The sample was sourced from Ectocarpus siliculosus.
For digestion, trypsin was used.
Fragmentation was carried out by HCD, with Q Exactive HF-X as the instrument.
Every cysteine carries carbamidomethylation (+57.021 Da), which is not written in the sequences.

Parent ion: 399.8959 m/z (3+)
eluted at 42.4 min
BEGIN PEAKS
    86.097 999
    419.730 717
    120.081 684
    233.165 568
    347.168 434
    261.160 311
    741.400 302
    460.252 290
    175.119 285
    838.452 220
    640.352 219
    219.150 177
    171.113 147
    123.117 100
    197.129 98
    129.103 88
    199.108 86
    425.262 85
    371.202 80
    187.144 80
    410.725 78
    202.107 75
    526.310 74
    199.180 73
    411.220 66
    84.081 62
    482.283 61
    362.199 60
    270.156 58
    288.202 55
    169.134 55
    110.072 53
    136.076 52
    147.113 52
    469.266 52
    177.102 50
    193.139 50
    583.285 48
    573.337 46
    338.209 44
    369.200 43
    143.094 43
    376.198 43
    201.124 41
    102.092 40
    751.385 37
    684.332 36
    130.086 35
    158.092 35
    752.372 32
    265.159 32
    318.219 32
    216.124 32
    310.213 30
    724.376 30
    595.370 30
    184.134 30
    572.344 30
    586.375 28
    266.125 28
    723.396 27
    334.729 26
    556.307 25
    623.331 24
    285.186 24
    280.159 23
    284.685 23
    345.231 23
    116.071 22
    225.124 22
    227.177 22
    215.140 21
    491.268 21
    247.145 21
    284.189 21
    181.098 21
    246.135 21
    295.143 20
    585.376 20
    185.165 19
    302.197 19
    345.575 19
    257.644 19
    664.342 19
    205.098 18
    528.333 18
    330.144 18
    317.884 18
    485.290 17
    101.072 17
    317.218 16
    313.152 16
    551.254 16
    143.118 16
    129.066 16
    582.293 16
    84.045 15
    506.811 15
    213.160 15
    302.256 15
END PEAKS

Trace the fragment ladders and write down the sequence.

The precursor appears at m/z 399.8959 with charge 3+; its neutral mass is 1196.666 Da.

y-ion ladder, read starting at the C-terminus, from H2O plus a proton (19.018):
y1 175.119: +156.101 = R
y2 288.202: +113.083 = L/I
y3 425.262: +137.060 = H
y4 526.310: +101.048 = T
y5 640.352: +114.042 = N
y6 741.400: +101.048 = T
y7 838.452: +97.052 = P
The last y ion falls 359.22 short of MH+, which corresponds to an open gap

Sequence with mass gaps: {359.22}PTNTHLR. I and L are not distinguished.

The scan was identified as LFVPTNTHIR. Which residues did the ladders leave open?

359.22 = LFV (calculated 359.221)
The whole peptide comes to 1196.667 Da, against 1196.666 measured.

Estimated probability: 99%
What each peak is: imm(L/I) (86.097) | imm(H) (110.072) | imm(F) (120.081) | y1-NH3 (158.092) | internal VP-CO (169.134) | internal PT-CO (171.113) | y1 (175.119) | internal PT-H2O (181.098) | internal VP (197.129) | internal PT (199.108) | internal FV-CO (219.150) | a2 (233.165) | internal FV (247.145) | b2 (261.160) | y2 (288.202) | internal PTN-H2O (295.143) | internal PTN (313.152) | y6-H2O^2 (362.199) | y6^2 (371.202) | y7-H2O^2 (410.725) | y7-NH3^2 (411.220) | y7^2 (419.730) | y3 (425.262) | y8^2 (469.266) | y4 (526.310) | internal PTNTH (551.254) | y5-NH3 (623.331) | y5 (640.352) | internal PTNTHI (664.342) | y6-H2O (723.396) | y6-NH3 (724.376) | y6 (741.400) | y7 (838.452)